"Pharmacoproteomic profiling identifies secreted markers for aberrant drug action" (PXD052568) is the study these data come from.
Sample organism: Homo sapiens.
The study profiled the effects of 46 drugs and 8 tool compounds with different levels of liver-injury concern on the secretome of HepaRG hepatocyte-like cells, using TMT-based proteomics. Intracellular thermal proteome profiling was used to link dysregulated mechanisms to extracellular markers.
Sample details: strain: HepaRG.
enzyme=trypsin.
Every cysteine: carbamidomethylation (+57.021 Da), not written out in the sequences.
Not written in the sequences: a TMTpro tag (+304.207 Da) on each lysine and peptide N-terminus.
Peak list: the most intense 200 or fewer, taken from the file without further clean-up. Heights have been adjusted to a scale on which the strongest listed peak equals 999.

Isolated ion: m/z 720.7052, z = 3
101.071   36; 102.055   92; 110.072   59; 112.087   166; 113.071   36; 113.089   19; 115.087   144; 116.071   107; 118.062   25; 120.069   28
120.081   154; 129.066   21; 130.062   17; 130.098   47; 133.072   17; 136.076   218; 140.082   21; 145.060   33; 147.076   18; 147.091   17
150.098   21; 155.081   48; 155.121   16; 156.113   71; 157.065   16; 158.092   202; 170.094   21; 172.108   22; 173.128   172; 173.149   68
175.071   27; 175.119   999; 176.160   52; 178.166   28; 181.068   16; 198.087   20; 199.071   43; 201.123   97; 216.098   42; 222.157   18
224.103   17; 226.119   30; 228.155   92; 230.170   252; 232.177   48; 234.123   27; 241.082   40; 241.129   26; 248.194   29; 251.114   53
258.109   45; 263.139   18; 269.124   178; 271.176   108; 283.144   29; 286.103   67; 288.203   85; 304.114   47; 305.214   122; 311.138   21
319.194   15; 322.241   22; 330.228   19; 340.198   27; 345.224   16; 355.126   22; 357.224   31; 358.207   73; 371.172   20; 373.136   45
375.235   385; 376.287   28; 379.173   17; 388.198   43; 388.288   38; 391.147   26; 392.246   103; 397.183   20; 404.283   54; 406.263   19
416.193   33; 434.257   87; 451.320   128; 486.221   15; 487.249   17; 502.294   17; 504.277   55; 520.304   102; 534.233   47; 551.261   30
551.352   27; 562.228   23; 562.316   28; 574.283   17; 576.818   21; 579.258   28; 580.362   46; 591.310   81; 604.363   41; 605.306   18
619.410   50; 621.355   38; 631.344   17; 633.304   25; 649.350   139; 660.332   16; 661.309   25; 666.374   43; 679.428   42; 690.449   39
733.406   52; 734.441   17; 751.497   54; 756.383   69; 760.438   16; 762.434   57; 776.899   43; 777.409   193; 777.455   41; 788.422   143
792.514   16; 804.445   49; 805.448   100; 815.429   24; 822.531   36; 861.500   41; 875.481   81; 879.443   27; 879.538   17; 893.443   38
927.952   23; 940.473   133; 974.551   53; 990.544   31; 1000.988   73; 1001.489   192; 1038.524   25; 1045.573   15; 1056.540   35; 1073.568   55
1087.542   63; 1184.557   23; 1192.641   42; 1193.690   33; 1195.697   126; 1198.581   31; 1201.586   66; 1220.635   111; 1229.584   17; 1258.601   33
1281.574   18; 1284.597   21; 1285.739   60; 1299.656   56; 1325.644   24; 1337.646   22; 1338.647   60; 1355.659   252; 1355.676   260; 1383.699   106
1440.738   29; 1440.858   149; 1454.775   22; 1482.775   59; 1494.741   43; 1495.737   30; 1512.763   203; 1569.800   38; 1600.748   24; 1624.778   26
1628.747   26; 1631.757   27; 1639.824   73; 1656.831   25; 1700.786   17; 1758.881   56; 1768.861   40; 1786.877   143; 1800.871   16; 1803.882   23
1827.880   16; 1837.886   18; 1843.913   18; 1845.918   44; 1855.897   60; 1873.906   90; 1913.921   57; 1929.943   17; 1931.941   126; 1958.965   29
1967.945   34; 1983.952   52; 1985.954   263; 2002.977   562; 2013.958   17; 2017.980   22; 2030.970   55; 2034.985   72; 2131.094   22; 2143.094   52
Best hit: SQERPGNFYVSSESIR
ID confidence: 99%
Modifications: only the fixed ones
Chemical formula: C87[13C]7H147N25[15N]2O31
Protein: Phosphoinositide 3-kinase adapter protein 1 (PIK3AP1, Q6ZUJ8)
Protein positions: 562-577
Protein's organism: Homo sapiens
Neutral mass: 2159.094 Da
Residues whose order the peaks leave open: none
Peak assignments: 101.071 is immonium Q, 102.055 is immonium E, 112.087 is immonium R-NH3, 113.089 is immonium R-NH3 13C, 120.081 is immonium F, 136.076 is immonium Y, 147.076 is int SS-CO, 155.081 is int PG, 158.092 is y1-NH3, 173.128 is int SI-CO, 175.071 is int SS, 175.119 is y1, 201.123 is int SI, 258.109 is int QE, 263.139 is int YV, 269.124 is int PGN, 271.176 is y2-NH3, 283.144 is int FY-CO, 286.103 is int SSE-H2O, 288.203 is y2, 304.114 is int SSE, 305.214 is tag ion, 311.138 is int FY, 357.224 is y3-H2O, 358.207 is y3-NH3, 375.235 is y3, 391.147 is int SSES, 392.246 is b1, 416.193 is int PGNF, 487.249 is y4-NH3, 502.294 is b2-H2O, 504.277 is y4, 520.304 is b2, 574.283 is y5-NH3, 579.258 is int PGNFY, 591.310 is y5, 621.355 is a3, 649.350 is b3, 660.332 is y6-H2O, 661.309 is y6-NH3, 756.383 is y13++, 777.409 is y7, 777.455 is a4, 788.422 is b4-NH3, 805.448 is b4, 893.443 is b13++, 927.952 is b14-H2O++, 940.473 is y8, 1045.573 is a7, 1056.540 is b7-NH3, 1073.568 is b7, 1087.542 is y9, 1184.557 is y10-NH3, 1192.641 is a8, 1201.586 is y10, 1220.635 is b8, 1258.601 is y11, 1337.646 is y12-H2O, 1355.659 is y12, 1383.699 is b9, 1454.775 is a10, 1482.775 is b10, 1494.741 is y13-NH3, 1495.737 is y13-NH3 13C, 1569.800 is b11, 1656.831 is b12, 1768.861 is y15